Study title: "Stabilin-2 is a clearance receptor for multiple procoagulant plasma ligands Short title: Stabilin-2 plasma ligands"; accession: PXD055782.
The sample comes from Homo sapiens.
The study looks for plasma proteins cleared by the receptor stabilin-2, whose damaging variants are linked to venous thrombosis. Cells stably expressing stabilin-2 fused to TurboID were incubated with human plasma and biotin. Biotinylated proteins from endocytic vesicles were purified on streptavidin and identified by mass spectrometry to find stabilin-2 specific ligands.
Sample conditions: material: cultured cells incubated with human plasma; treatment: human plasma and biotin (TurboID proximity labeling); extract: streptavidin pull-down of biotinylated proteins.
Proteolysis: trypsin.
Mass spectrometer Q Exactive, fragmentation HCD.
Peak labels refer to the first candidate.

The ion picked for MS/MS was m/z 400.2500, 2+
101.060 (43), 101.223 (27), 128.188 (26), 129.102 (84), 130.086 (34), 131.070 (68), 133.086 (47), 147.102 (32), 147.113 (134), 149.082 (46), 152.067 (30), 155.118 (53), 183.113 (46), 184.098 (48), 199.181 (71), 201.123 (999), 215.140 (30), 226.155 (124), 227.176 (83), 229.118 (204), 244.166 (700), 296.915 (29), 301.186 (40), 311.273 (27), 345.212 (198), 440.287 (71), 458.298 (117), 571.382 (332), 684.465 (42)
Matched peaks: 129.102 (y1-H2O), 130.086 (y1-NH3), 147.113 (y1), 199.181 (LI-CO internal), 201.123 (a2), 215.140 (LT internal), 226.155 (y2-H2O), 227.176 (LI internal), 229.118 (b2), 244.166 (y2), 345.212 (y3), 440.287 (y4-H2O), 458.298 (y4), 571.382 (y5), 684.465 (y6)
Leading candidate: DLILTPK
Match confidence: low
Could also be: DLLLTPK, low
I/L variants: identical fragment masses.